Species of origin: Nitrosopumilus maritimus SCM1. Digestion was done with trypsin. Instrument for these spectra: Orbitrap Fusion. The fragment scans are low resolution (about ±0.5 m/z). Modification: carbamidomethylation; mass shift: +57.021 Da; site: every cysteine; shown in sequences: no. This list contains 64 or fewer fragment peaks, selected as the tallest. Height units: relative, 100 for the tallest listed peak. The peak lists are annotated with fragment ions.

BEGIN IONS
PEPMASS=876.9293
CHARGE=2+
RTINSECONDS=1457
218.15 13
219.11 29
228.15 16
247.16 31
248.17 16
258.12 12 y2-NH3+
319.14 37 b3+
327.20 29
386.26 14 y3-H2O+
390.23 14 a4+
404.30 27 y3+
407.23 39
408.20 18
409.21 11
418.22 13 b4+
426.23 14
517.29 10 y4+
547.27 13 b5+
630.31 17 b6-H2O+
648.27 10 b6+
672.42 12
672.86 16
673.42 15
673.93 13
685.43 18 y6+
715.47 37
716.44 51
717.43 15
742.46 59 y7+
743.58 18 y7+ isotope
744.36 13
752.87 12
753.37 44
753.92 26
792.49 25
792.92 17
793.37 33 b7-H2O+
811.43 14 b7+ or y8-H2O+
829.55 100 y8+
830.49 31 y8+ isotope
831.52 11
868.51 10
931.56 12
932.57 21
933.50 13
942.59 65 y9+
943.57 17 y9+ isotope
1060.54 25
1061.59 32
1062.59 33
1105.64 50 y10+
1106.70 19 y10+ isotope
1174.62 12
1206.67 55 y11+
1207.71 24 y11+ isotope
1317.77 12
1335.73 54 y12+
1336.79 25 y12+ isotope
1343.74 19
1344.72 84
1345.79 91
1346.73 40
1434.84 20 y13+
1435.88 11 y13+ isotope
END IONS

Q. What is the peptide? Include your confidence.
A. TGCVETYISGPALEQK
Est. probability: 0.99

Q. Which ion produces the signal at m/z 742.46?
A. At m/z 742.46: y7+, corresponding to the last 7 residues (GPALEQK), charge 1+.

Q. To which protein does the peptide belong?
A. ROK family protein (Nmar_1576, A9A5Z4), residues 173 to 188.